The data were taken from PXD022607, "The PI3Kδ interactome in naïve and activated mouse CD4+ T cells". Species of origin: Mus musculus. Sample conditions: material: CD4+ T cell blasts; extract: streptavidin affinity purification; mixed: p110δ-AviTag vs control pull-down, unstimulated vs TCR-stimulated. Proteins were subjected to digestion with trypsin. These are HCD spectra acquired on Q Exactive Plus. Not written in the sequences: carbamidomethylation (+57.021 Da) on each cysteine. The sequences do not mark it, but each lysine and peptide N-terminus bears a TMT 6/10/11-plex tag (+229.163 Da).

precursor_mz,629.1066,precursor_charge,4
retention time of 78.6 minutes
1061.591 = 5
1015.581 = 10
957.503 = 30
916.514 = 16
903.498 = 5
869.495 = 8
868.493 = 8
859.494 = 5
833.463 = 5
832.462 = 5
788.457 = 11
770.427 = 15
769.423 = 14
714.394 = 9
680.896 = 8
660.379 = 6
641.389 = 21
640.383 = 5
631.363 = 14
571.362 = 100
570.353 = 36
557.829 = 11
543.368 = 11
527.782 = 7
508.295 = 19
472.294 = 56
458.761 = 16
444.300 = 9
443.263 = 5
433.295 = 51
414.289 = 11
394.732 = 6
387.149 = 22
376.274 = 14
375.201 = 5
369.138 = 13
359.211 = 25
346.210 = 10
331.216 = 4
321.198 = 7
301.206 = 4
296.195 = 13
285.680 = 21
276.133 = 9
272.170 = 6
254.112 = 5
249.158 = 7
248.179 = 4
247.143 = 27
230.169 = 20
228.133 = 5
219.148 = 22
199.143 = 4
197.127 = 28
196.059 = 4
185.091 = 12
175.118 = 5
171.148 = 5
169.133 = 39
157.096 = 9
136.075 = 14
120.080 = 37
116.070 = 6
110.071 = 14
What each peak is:
110.071	H immonium
120.080	F immonium
157.096	internal VG
169.133	internal VP-CO
171.148	internal VV-CO
185.091	internal PS
197.127	internal VP
199.143	internal VV
219.148	internal VF-CO
228.133	internal VGA
230.169	cleaved tag
247.143	internal VF
276.133	internal GAF
285.680	y3²⁺
296.195	internal PVV
321.198	y4²⁺
331.216	a1
346.210	internal VVF
359.211	b1
375.201	internal VGAF
376.274	y1
387.149	internal PSSD
394.732	y5²⁺
433.295	y2
443.263	internal PVVF
444.300	a2
458.761	y7²⁺
472.294	b2
508.295	y8²⁺
543.368	a3
557.829	y9²⁺
570.353	y3
571.362	b3
631.363	y10²⁺
641.389	y4
680.896	y11²⁺
788.457	y5
859.494	y6
916.514	y7
957.503	b7
1015.581	y8
Proposed sequence: ELVPSSDPVVFVVGAFAHGK
ID confidence: secure
Other possibilities: none found
Modified residues: only the fixed ones
Calculated monoisotopic mass: 2512.4095 Da
Precursor mass error: -4.9 ppm
Share of listed intensity explained: 82%
From protein: Ribosomal RNA small subunit methyltransferase NEP1 (Emg1, O35130)
Protein positions: 188-207
Protein's organism: Mus musculus
Measured neutral mass: 2512.397 Da